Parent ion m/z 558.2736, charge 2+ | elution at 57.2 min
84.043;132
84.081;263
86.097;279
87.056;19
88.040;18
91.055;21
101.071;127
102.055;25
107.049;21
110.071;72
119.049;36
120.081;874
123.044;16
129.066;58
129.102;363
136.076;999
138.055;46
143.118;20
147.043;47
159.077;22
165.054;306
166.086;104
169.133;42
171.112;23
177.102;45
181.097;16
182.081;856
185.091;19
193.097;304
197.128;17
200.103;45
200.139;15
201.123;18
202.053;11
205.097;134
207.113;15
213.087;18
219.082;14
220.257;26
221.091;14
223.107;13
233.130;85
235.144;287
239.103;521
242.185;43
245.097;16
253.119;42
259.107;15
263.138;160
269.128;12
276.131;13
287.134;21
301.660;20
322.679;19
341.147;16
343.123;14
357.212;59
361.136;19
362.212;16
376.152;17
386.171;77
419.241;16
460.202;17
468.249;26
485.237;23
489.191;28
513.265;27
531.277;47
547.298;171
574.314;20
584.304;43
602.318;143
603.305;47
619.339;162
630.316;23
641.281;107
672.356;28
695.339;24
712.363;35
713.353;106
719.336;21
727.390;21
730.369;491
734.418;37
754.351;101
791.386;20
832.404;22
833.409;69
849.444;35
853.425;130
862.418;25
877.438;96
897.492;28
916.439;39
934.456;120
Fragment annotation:
136.076: imm(Y)
120.081: imm(F)
182.081: y(1)
239.103: y(2)
730.369: b(7)
86.097: imm(L/I)
84.081: imm(K-NH3)
602.318: b(6)
205.097: internal FG
84.043: imm(Q-NH3)
101.071: imm(Q)
934.456: b(9)
713.353: b(7)-NH3
877.438: b(8)
386.171: y(3)
357.212: b(3)
531.277: b(5)
177.102: internal FG-CO
200.103: internal AQ
242.185: b(2)
584.304: b(6)-H2O
916.439: b(9)-H2O
849.444: a(8)
712.363: b(7)-H2O
513.265: b(5)-H2O
159.077: internal SA
287.134: internal SAQ
301.660: b(6)^2
574.314: a(6)
361.136: internal DSSA
88.040: imm(D)
221.091: y(2)-H2O
276.131: internal QF
Best hit: KLDSSAQFGY - 99%
Mass error: +2.8 ppm | Share of listed intensity explained: 62% | Backbone bonds with an ion: 7 of 9 | Species: Homo sapiens

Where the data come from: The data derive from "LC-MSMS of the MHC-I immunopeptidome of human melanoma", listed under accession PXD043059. The sample is from Homo sapiens. The sample: extract: MHC class I immunoprecipitated peptides. Protease treatment was omitted before the peptides were measured. Instrument of acquisition: orbitrap.